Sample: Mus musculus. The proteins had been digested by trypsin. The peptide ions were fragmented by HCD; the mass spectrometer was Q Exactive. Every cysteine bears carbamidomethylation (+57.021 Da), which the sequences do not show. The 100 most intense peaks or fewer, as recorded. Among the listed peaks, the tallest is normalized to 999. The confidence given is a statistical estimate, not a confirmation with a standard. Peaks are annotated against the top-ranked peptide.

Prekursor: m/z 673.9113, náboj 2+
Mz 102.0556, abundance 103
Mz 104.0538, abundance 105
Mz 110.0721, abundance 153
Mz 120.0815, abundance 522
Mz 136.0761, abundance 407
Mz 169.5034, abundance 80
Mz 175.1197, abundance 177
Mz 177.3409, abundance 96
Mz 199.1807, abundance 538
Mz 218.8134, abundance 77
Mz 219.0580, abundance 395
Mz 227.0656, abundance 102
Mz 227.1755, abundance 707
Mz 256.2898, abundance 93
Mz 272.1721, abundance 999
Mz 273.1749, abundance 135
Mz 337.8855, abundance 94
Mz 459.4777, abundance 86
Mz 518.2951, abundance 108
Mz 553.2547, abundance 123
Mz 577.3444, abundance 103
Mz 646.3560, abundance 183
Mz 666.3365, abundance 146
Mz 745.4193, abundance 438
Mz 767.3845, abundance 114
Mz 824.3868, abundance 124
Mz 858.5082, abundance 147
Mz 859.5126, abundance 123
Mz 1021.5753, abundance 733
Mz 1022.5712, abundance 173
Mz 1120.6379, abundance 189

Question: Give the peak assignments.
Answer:
- 175.1197: y1
- 518.2951: y4
- 646.3560: y5
- 745.4193: y6
- 858.5082: y7
- 1021.5753: y8
- 1120.6379: y9
- 227.1755: b2
- 199.1807: a2
- 102.0556: immonium E
- 136.0761: immonium Y
- 859.5126: y7 13C
- 1022.5712: y8 13C

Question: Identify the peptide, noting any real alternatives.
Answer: ILVYLVQEITR
Estimated confidence: very high, 99%

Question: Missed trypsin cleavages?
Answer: No, none.

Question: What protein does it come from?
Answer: V-type proton ATPase 116 kDa subunit a 2 (Atp6v0a2, P15920), residues 64 to 74.

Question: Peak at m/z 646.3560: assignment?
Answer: The peak at m/z 646.3560 is the ion y5, which here means the last 5 residues (QEITR), charge 1+.

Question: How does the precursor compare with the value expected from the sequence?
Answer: Error +8.2 ppm vs. calculated m/z 673.9057.